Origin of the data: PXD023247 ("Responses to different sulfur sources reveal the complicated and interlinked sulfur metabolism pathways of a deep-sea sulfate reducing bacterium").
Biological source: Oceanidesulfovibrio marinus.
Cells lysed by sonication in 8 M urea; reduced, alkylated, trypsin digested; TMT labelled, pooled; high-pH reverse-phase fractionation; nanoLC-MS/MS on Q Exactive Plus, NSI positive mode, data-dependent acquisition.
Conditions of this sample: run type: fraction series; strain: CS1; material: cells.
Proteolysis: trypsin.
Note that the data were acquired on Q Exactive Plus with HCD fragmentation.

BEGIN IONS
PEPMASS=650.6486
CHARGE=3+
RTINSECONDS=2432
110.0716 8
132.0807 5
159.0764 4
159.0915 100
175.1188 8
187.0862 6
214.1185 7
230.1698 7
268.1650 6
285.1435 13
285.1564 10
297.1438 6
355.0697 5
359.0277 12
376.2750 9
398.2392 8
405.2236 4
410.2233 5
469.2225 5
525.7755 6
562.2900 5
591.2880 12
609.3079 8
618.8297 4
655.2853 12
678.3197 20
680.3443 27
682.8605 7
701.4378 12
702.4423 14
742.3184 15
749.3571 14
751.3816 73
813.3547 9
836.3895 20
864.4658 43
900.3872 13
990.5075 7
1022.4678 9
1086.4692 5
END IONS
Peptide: [TMT6plex]-YSEAAIWSASGEFM[Oxidation]R - 0.99
PTMs: a TMT 6/10/11-plex tag on the N-terminus and oxidation on M14 | Elemental formula: C84[13C]4H129N20[15N]O27S | Calculated monoisotopic mass: 1948.9192 Da | Share of listed intensity explained: 73% | Bonds covered: 10 of 14 | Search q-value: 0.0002 | Measured neutral mass: 1948.924 Da | Residues whose order the peaks leave open: Y1-E3, G11-E12, F13-M14
Peak annotations:
175.1188	y1
469.2225	y3
655.2853	y5
742.3184	y6
813.3547	y7
900.3872	y8
1086.4692	y9
609.3079	b3
680.3443	b4
751.3816	b5
864.4658	b6
405.2236	y3-CH4SO
591.2880	y5-CH4SO
678.3197	y6-CH4SO
749.3571	y7-CH4SO
836.3895	y8-CH4SO
1022.4678	y9-CH4SO
159.0764	internal-SA
159.0915	immonium W
230.1698	cleaved tag